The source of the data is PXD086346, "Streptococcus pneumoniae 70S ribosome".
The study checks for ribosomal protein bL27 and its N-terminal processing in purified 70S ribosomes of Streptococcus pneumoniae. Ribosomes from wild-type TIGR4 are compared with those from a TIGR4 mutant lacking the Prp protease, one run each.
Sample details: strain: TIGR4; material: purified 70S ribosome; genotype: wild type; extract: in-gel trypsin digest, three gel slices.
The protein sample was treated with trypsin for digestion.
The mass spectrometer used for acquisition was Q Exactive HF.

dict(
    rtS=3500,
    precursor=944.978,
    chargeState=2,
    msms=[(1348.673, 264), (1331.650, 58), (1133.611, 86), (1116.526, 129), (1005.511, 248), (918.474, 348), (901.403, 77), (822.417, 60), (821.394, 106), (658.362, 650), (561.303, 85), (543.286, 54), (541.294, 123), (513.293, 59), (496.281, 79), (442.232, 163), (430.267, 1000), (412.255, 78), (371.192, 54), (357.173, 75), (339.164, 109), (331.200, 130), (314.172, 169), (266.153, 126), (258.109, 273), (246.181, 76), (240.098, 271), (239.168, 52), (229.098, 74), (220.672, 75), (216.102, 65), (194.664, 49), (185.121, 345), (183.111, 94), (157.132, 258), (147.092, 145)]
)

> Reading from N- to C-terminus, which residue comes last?
That is lysine (K).

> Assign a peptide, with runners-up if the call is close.
ALEQVSQQSPYPMPSVK [very strong]

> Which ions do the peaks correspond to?
157.132 = a2 | 240.098 = EQ-H2O internal | 246.181 = y2 | 258.109 = EQ internal | 314.172 = b3 | 371.192 = LEQ internal | 412.255 = y4-H2O | 430.267 = y4 | 442.232 = b4 | 541.294 = b5 | 543.286 = y5-H2O | 561.303 = y5 | 658.362 = y6 | 918.474 = y8 | 1005.511 = y9 | 1116.526 = y10-NH3 | 1331.650 = y12-NH3 | 1348.673 = y12

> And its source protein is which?
Penicillin-binding protein 2x (pbpX, P14677), residues 626 to 642.

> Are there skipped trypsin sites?
The peptide contains none.

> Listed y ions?
y2, y4, y5, y6, y8, y9 and y12.

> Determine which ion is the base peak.
The ion observed at m/z 430.267 is y4. It represents the last 4 residues (PSVK), charge 1+.